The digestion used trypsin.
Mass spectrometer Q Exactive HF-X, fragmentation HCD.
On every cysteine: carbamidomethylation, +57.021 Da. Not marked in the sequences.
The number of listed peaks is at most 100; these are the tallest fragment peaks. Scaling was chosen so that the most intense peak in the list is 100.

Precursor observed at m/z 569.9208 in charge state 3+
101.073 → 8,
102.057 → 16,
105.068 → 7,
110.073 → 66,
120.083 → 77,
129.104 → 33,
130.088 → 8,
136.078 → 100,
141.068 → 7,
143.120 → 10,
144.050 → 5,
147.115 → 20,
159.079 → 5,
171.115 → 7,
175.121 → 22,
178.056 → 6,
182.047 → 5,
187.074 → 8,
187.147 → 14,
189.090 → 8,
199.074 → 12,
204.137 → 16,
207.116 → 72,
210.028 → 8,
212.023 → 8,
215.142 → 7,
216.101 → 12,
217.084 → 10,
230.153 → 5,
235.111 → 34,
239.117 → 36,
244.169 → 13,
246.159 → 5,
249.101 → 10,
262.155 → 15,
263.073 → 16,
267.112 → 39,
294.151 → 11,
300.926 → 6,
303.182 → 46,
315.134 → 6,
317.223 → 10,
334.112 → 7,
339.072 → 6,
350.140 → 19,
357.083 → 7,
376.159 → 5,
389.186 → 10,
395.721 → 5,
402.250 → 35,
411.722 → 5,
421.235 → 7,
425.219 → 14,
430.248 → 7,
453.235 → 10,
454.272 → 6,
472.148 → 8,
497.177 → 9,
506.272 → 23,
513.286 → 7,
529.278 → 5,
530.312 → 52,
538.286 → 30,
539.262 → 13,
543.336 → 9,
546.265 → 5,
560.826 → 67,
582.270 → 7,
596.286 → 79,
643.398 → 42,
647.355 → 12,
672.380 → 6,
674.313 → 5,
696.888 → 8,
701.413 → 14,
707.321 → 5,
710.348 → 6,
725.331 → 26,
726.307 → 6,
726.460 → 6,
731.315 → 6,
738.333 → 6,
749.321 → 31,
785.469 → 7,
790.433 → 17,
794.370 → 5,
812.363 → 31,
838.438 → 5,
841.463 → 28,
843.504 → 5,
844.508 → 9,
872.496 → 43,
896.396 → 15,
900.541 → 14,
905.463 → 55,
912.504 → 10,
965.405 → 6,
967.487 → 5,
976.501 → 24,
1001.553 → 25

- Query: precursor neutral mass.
  Result 1706.741 Da; calc: (m/z − 1.00728) × 3.

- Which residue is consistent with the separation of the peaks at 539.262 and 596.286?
  With a residue mass of 57.021, glycine (G) matches the gap of 57.024.

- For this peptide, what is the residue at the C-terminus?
  Arginine, R.

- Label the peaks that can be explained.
  175.121	y1+ +R
262.155	y2+ +S
425.219	y3+ +Y
539.262	y4+ +N
596.286	y5+ +G
725.331	y6+ +E
812.363	y7+ +S
749.321	b7+
896.396	b8+ +F
707.321	y6-H2O+
731.315	b7-H2O+
965.405	b9-H2O+
102.057	E immonium
120.083	F immonium
136.078	Y immonium

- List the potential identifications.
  {"KFDDEGGFSEGNYSR": "confident"}
Further peaks fit a co-eluting peptide: YADM[Oxidation]LQVGAR, charge 2, m/z 570.28; its peaks: b2+ 235.111, y2+ 246.159, y3+ 303.182, b3+ 350.140, y4+ 402.250, b4+ 497.177, y5+ 530.312, y6+ 643.398, y7+ 790.433, y8+ 905.463, y9+ 976.501